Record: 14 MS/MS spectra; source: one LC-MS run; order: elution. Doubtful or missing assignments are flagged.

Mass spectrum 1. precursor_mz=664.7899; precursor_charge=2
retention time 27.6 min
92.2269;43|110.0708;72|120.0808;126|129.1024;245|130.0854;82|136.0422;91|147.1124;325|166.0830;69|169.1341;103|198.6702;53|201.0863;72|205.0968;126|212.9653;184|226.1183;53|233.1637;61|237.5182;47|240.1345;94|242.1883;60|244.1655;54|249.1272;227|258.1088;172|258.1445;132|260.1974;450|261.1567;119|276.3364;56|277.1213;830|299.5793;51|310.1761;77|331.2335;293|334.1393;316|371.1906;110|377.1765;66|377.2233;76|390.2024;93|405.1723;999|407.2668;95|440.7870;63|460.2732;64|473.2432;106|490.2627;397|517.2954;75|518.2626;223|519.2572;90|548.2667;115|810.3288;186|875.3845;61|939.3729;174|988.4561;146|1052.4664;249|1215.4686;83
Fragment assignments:
m/z 147.1124: y1+
m/z 261.1567: y2+
m/z 548.2667: y5+
m/z 810.3288: y7+
m/z 1052.4664: y9+
m/z 1215.4686: y10+
m/z 277.1213: b2+
m/z 390.2024: b3+
m/z 519.2572: b4+
m/z 939.3729: b8+
m/z 129.1024: y1-H2O+
m/z 130.0854: y1-NH3+
m/z 473.2432: y4-H2O+
m/z 988.4561: y9-CH4SO+
m/z 875.3845: b8-CH4SO+
m/z 249.1272: a2+
Match: LM(+31.99)IEM(+15.99)DGTENK
Match confidence: 0.90
Calculated monoisotopic mass: 1327.5636 Da
From protein: Alpha-enolase (ENO1, Q9XSJ4)

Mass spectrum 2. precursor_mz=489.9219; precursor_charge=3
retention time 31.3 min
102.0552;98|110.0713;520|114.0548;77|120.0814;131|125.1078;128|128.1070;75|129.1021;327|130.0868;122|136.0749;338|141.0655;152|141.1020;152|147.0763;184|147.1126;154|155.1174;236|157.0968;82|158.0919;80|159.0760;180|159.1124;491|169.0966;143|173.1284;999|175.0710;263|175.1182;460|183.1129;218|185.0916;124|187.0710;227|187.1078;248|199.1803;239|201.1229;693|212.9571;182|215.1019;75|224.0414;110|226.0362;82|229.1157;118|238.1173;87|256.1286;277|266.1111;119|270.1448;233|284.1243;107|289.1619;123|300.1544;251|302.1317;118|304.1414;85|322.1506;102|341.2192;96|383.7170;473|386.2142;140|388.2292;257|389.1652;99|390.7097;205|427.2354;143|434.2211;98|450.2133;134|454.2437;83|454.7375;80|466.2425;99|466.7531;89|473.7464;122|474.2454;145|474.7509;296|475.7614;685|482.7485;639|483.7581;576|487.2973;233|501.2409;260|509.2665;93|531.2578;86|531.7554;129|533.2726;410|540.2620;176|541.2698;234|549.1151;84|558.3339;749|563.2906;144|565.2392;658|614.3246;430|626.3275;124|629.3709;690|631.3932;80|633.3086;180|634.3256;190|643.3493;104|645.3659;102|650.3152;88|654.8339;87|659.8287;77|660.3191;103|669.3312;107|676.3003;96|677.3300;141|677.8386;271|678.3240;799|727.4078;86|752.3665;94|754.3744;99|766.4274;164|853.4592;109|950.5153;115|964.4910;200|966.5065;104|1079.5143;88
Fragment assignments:
m/z 175.1182: y1+
m/z 289.1619: y2+
m/z 388.2292: y3+
m/z 487.2973: y4+
m/z 558.3339: y5+
m/z 629.3709: y6+
m/z 766.4274: y7+
m/z 383.7170: y7++
m/z 853.4592: y8+
m/z 427.2354: y8++
m/z 966.5065: y9+
m/z 483.7581: y9++
m/z 541.2698: y10++
m/z 634.3256: y12++
m/z 677.8386: y13++
m/z 201.1229: b2+
m/z 158.0919: y1-NH3+
m/z 474.7509: y9-H2O++
m/z 669.3312: y13-NH3++
m/z 183.1129: b2-H2O+
m/z 270.1448: b3-H2O+
m/z 531.7554: b11-H2O++
m/z 173.1284: a2+
m/z 284.1243: internal-SVD-H2O
m/z 302.1317: internal-SVD
m/z 341.2192: internal-AAVV
m/z 389.1652: internal-SSVD
m/z 110.0713: H immonium
Match: LSSVDP(+15.99)SHAAVVNR
Match confidence: 0.70
Close rivals: other, probability 0.30

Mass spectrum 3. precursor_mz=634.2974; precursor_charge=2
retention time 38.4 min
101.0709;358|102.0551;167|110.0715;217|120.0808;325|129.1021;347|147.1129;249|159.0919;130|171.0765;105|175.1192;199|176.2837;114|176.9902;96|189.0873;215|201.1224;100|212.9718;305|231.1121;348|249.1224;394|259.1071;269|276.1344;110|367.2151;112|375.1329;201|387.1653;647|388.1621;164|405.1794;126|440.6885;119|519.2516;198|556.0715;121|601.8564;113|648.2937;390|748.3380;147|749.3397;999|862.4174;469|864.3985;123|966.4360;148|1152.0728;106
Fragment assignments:
m/z 175.1192: y1+
m/z 519.2516: y4+
m/z 648.2937: y5+
m/z 749.3397: y6+
m/z 862.4174: y7+
m/z 405.1794: b3+
m/z 748.3380: b6+
m/z 259.1071: b2-H2O+
m/z 387.1653: b3-H2O+
m/z 102.0551: a1+
m/z 249.1224: a2+
m/z 276.1344: internal-FQ
m/z 101.0709: Q immonium
m/z 120.0808: F immonium
Match: EFQLTEENTR picked at isotope +1
Match confidence: 0.90
Calculated monoisotopic mass: 1265.5888 Da
From protein: Mitochondrial poly(A) polymerase (MTPAP, F1MSM5)

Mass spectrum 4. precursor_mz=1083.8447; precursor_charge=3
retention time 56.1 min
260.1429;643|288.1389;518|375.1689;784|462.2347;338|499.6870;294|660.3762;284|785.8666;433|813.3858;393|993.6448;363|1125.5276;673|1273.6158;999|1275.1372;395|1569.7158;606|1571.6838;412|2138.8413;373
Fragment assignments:
m/z 462.2347: y4+
m/z 813.3858: y7+
m/z 1569.7158: y14+
m/z 1125.5276: y22++
m/z 1273.6158: y25++
m/z 288.1389: b2+
m/z 375.1689: b3+
m/z 260.1429: a2+
Match: C(+71.04)LSPTEPQAPAASSGPLPDSDQLTHVDTEGR picked at isotope +2
Match confidence: 0.60
Close rivals: other, probability 0.40

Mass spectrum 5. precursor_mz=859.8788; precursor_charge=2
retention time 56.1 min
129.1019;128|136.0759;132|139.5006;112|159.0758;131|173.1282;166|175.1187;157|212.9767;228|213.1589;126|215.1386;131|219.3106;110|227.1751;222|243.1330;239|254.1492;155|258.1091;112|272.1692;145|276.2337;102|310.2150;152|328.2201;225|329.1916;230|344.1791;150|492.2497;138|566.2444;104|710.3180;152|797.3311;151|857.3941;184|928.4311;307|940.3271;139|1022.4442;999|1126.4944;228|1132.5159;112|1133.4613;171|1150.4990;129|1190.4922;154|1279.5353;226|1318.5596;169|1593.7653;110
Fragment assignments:
m/z 175.1187: y1+
m/z 272.1692: y2+
m/z 329.1916: y3+
m/z 492.2497: y4+
m/z 710.3180: y5+
m/z 857.3941: y6+
m/z 928.4311: y7+
m/z 1190.4922: y9+
m/z 1318.5596: y10+
m/z 159.0758: b2+
m/z 1126.4944: y9-CH4SO+
m/z 254.1492: b3-H2O+
m/z 136.0759: Y immonium
Match: ASLEQDM(+15.99)AFW(+31.99)YGPR
Match confidence: 0.90
Calculated monoisotopic mass: 1717.7406 Da
From protein: Heme oxygenase 1 (HMOX1, Q5E9F2)

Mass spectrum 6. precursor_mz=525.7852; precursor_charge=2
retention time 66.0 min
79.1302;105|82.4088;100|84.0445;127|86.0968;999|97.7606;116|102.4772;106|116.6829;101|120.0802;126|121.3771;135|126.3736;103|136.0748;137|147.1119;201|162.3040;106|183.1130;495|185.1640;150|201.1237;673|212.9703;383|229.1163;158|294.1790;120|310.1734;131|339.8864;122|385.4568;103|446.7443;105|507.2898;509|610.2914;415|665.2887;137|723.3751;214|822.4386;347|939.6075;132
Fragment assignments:
m/z 147.1119: y1+
m/z 294.1790: y2+
m/z 610.2914: y4+
m/z 723.3751: y5+
m/z 822.4386: y6+
m/z 229.1163: b2+
m/z 310.1734: b3-H2O+
m/z 201.1237: a2+
m/z 84.0445: E-H2O immonium
m/z 86.0968: L/I immonium
m/z 120.0802: F immonium
Match: EVVLNW(+15.99)FK
Match confidence: 0.75
Close rivals: other, probability 0.25

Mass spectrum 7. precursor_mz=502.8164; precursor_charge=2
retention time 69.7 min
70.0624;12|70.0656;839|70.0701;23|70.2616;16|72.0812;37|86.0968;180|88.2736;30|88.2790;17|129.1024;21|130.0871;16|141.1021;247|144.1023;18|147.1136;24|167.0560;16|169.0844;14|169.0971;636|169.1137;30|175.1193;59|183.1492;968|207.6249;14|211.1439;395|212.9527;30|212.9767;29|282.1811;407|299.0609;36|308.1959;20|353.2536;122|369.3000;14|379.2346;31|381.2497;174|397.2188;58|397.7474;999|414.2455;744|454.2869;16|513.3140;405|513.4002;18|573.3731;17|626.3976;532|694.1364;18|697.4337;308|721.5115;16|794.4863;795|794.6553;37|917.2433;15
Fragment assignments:
m/z 175.1193: y1+
m/z 414.2455: y4+
m/z 513.3140: y5+
m/z 626.3976: y6+
m/z 697.4337: y7+
m/z 794.4863: y8+
m/z 397.7474: y8++
m/z 454.2869: y9++
m/z 211.1439: b2+
m/z 308.1959: b3+
m/z 379.2346: b4+
m/z 397.2188: y4-NH3+
m/z 573.3731: b6-H2O+
m/z 183.1492: a2+
m/z 141.1021: internal-PA-CO
m/z 169.0971: internal-PA
m/z 282.1811: internal-LPA
m/z 381.2497: internal-PAIV
m/z 70.0656: P immonium
m/z 72.0812: V immonium
m/z 86.0968: L/I immonium
Match: PLPAIVPAAR
Match confidence: 0.99
Calculated monoisotopic mass: 1003.6179 Da
From protein: Acyl-protein thioesterase 1 (LYPLA1, Q3MHR0)
Specificity: one end was not made by the enzyme

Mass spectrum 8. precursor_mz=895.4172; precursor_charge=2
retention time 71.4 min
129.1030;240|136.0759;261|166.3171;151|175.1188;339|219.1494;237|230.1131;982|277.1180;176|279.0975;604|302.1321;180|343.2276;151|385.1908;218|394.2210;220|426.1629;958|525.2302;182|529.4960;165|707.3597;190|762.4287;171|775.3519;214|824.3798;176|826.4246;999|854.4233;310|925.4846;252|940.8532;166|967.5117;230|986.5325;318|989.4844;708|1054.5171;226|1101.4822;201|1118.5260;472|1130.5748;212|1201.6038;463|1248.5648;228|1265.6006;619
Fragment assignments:
m/z 230.1131: y2+
m/z 826.4246: y7+
m/z 989.4844: y8+
m/z 1118.5260: y9+
m/z 1265.6006: y10+
m/z 279.0975: b2+
m/z 426.1629: b3+
m/z 525.2302: b4+
m/z 762.4287: y7-CH4SO+
m/z 925.4846: y8-CH4SO+
m/z 1101.4822: y9-NH3+
m/z 1201.6038: y10-CH4SO+
m/z 1248.5648: y10-NH3+
m/z 277.1180: internal-FE
m/z 136.0759: Y immonium
Match: YDFVFEYPRPVM(+15.99)PN
Match confidence: 0.95
Calculated monoisotopic mass: 1788.8181 Da
Specificity: one end was not made by the enzyme

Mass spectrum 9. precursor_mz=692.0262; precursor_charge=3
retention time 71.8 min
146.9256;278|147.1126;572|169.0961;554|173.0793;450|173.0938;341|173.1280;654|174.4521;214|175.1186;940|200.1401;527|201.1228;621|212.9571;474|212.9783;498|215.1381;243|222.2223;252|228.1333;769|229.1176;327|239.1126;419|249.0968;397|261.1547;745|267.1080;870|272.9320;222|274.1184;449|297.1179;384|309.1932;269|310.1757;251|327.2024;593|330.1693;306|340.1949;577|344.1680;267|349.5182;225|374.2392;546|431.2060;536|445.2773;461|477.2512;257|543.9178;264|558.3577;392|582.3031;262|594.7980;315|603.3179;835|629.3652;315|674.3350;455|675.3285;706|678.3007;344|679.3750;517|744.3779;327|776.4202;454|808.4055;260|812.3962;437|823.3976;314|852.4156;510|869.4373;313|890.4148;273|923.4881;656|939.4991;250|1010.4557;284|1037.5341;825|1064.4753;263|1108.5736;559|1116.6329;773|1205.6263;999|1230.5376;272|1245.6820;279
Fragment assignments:
m/z 147.1126: y1+
m/z 261.1547: y3+
m/z 374.2392: y4+
m/z 445.2773: y5+
m/z 558.3577: y6+
m/z 776.4202: y7+
m/z 923.4881: y8+
m/z 1108.5736: y10+
m/z 1205.6263: y11+
m/z 603.3179: y11++
m/z 228.1333: b2+
m/z 327.2024: b3+
m/z 869.4373: b8+
m/z 1037.5341: b10+
m/z 594.7980: y11-NH3++
m/z 309.1932: b3-H2O+
m/z 310.1757: b3-NH3+
m/z 852.4156: b8-NH3+
m/z 200.1401: a2+
Match: QVVVEGQEPANFW(+31.99)LALGGK
Match confidence: 0.90
Calculated monoisotopic mass: 2073.0531 Da
From protein: Villin-1 (VIL1, Q3SZP7)

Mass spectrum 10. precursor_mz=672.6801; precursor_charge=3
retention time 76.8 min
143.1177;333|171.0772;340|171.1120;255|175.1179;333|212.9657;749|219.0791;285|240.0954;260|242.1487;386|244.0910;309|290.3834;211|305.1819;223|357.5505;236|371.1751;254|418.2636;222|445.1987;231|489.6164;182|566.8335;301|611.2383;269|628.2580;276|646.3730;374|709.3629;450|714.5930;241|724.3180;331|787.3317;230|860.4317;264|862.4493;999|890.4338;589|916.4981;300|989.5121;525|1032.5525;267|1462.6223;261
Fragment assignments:
m/z 305.1819: y3+
m/z 418.2636: y4+
m/z 646.3730: y6+
m/z 862.4493: y8+
m/z 1032.5525: y10+
m/z 244.0910: b2+
m/z 628.2580: b5+
m/z 611.2383: b5-NH3+
m/z 724.3180: b6-NH3+
Match: QDQQQLLEGISELDIGTK picked at isotope +1
Match confidence: 0.90
Calculated monoisotopic mass: 2014.0219 Da
From protein: TRPM8 channel-associated factor 2 (TCAF2, A6QLU7)

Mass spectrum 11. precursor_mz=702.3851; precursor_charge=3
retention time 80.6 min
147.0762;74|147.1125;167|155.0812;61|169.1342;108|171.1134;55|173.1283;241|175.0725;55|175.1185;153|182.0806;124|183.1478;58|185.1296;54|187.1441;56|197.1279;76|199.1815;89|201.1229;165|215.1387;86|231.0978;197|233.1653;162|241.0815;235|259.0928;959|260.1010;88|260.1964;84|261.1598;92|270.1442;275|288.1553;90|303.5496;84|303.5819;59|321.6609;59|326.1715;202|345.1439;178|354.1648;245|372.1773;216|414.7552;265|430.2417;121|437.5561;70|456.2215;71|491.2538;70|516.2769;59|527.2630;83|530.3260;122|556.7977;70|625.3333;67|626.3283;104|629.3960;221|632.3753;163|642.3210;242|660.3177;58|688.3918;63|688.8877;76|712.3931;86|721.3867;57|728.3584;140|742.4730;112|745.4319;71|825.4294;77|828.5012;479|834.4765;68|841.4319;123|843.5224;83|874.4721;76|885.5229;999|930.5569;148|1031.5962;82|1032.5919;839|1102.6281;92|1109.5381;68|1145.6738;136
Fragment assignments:
m/z 175.1185: y1+
m/z 530.3260: y4+
m/z 629.3960: y5+
m/z 742.4730: y6+
m/z 843.5224: y7+
m/z 930.5569: y8+
m/z 1031.5962: y9+
m/z 1102.6281: y10+
m/z 175.0725: b2+
m/z 288.1553: b3+
m/z 270.1442: b3-H2O+
m/z 728.3584: b7-H2O+
m/z 147.0762: a2+
m/z 1032.5919: y9+ 13C
Match: SSLLSEEQQATSTLVEIIR picked at isotope +1
Match confidence: 0.85
Close rivals: other, probability 0.15
Calculated monoisotopic mass: 2103.1059 Da
From protein: DENN domain containing 4C (DENND4C, F1N032)

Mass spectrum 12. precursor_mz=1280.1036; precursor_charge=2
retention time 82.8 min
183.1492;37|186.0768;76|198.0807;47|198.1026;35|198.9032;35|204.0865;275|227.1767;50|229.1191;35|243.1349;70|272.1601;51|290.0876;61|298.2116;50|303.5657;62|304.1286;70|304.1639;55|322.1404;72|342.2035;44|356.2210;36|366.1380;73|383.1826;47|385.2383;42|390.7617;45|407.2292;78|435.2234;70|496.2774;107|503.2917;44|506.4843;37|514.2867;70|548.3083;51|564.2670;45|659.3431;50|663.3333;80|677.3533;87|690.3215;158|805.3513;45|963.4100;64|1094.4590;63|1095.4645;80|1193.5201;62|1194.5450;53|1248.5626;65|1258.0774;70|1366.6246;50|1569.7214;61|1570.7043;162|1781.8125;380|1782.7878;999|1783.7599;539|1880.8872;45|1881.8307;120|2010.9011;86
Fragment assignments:
m/z 304.1639: y2+
m/z 690.3215: y5+
m/z 805.3513: y6+
m/z 963.4100: y8+
m/z 1094.4590: y9+
m/z 1193.5201: y10+
m/z 1569.7214: y14+
m/z 1781.8125: y16+
m/z 322.1404: b3+
m/z 435.2234: b4+
m/z 548.3083: b5+
m/z 677.3533: b6+
m/z 304.1286: b3-H2O+
m/z 659.3431: b6-H2O+
m/z 407.2292: a4+
m/z 272.1601: internal-SAL
m/z 298.2116: internal-ALL
m/z 342.2035: internal-LEV
m/z 356.2210: internal-LLE
m/z 1095.4645: y9+ 13C
Match: YSALLEVPDGFTAVMSADAWEER picked at isotope +2
Match confidence: 0.99
Calculated monoisotopic mass: 2556.1843 Da
From protein: Aminopeptidase B (RNPEP, G3X743)

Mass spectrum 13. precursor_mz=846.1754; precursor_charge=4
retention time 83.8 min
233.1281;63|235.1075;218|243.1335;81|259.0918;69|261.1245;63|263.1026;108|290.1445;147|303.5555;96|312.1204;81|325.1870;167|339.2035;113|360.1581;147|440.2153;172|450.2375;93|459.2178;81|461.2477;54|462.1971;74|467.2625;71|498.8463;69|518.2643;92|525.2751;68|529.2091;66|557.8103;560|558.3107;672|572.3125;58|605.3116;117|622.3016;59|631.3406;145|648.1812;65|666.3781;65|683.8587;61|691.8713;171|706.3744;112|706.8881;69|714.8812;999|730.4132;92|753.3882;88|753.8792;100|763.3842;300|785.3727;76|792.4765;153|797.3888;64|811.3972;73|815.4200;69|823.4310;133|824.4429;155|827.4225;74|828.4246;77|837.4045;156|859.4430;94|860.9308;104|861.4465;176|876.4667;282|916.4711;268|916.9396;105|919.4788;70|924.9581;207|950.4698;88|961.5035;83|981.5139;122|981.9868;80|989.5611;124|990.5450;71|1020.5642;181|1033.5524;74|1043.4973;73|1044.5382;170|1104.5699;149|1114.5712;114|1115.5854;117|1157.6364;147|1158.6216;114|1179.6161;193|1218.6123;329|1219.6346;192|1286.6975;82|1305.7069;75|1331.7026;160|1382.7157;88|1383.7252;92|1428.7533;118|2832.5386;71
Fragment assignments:
m/z 290.1445: y2+
m/z 518.2643: y4+
m/z 631.3406: y5+
m/z 730.4132: y6+
m/z 859.4430: y7+
m/z 916.4711: y8+
m/z 1044.5382: y9+
m/z 1157.6364: y10+
m/z 1382.7157: y12+
m/z 691.8713: y12++
m/z 259.0918: b2+
m/z 785.3727: b8+
m/z 312.1204: b3-H2O+
m/z 1383.7252: y12+ 13C
Match: EEAAAELAGDLYNHITEAVPQLQGEVLLDDR picked at isotope +2
Match confidence: 0.85
Close rivals: other, probability 0.15
Calculated monoisotopic mass: 3378.6579 Da
From protein: Probable proline--tRNA ligase, mitochondrial (PARS2, A0AAA9T877)

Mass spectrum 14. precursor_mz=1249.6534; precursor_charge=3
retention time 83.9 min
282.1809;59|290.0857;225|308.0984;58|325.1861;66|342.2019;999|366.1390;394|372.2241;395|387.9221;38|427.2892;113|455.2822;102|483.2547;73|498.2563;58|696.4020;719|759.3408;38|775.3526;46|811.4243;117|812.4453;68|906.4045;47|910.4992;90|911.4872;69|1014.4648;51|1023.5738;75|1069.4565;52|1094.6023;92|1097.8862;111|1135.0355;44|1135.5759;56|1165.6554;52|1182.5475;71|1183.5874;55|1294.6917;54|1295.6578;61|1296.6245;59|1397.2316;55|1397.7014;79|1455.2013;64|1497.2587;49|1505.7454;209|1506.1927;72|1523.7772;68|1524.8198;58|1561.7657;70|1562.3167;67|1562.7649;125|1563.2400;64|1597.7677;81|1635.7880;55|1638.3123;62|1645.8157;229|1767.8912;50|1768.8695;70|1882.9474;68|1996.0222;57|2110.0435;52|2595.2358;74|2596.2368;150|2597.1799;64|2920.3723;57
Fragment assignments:
m/z 372.2241: y3+
m/z 696.4020: y6+
m/z 811.4243: y7+
m/z 910.4992: y8+
m/z 1023.5738: y9+
m/z 1094.6023: y10+
m/z 1165.6554: y11+
m/z 1294.6917: y12+
m/z 1767.8912: y16+
m/z 1882.9474: y17+
m/z 1996.0222: y18+
m/z 1397.2316: y24++
m/z 1561.7657: y27++
m/z 1645.8157: y29++
m/z 342.2019: b3+
m/z 455.2822: b4+
m/z 483.2547: y4-NH3+
m/z 1505.7454: b13-H2O+
m/z 427.2892: a4+
m/z 282.1809: internal-LPA
m/z 325.1861: internal-PVQ
m/z 498.2563: internal-PALTD
Match: VELLPALTDNYMYLLIDEDTKEAAIVDPVQPQK picked at isotope +2
Match confidence: 0.75
Close rivals: VELLPALTDN(+0.98)YMYLLIDEDTKEAAIVDPVQPQK picked at isotope +1, probability 0.15
From protein: Hydroxyacylglutathione hydrolase, mitochondrial (HAGH, Q3B7M2)

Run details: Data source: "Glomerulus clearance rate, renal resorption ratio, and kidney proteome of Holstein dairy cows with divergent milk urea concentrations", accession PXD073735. Sample origin: Bos taurus. Kidney cortex and medulla powder was lysed, separated by SDS-PAGE, and each lane cut into 10 slices for in-gel trypsin digestion. Peptides were run on EASY-nLC 1200 C18 nanoLC with a Q Exactive HF Orbitrap; slice data merged per animal. Sample details: strain: German Holstein; material: kidney cortex and medulla; medium: total mixed ration, 15% crude protein. Cleaved with trypsin. The mass spectrometer was Q Exactive HF.